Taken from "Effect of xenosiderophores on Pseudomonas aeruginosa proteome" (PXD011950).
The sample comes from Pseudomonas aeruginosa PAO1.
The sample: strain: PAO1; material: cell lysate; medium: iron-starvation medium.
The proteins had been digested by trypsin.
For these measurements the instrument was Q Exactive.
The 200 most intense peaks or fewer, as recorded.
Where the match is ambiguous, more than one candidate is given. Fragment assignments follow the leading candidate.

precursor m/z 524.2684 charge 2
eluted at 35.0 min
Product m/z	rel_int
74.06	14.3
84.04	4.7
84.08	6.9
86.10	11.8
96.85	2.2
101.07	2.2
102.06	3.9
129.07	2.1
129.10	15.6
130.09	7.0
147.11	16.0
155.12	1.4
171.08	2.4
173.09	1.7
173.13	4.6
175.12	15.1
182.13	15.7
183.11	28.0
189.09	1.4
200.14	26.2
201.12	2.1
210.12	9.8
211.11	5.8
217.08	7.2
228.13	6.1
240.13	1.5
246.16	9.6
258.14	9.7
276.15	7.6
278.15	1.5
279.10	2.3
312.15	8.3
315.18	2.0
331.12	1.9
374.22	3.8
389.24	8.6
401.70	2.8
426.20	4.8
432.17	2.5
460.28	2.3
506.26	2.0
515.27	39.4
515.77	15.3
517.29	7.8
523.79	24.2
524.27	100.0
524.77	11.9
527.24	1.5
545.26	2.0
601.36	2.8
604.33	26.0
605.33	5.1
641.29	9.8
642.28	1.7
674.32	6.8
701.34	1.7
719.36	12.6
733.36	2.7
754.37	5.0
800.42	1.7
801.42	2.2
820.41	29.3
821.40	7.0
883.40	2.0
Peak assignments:
y1 +K 147.11
y2 +E 276.15
y3 +I 389.24
y4 +A 460.28
y5 +G 517.29
y6 +S 604.33
y7 +D 719.36
y8 +T 820.41
b2 +QV 228.13
y1-H2O 129.10
y1-NH3 130.09
y2-H2O 258.14
y7-H2O 701.34
y8-H2O++ 401.70
b2-H2O 210.12
b2-NH3 211.11
b3-NH3 312.15
b4-H2O 426.20
b7-H2O 641.29
b8-H2O 754.37
a1 101.07
a2 200.14
prec-H2O++ 515.27
prec++ 524.27
int(GA) 129.07
int(VT-CO) 173.13
int(VT-H2O) 183.11
int(TD-CO) 189.09
int(VT) 201.12
int(TD) 217.08
int(DSGA) 331.12
imm. T 74.06
imm. E-H2O 84.04
imm. K-NH3 84.08
imm. L/I 86.10
imm. E 102.06
prec-H2O++ 13C 515.77
prec++ 13C 524.77
y6 13C 605.33
Candidate peptides:
  QVTDSGAIEK | 0.99
Molecular formula: C43H74N12O18; Bond coverage: 8 of 9; Organism: Pseudomonas aeruginosa; Precursor neutral mass: 1046.522 Da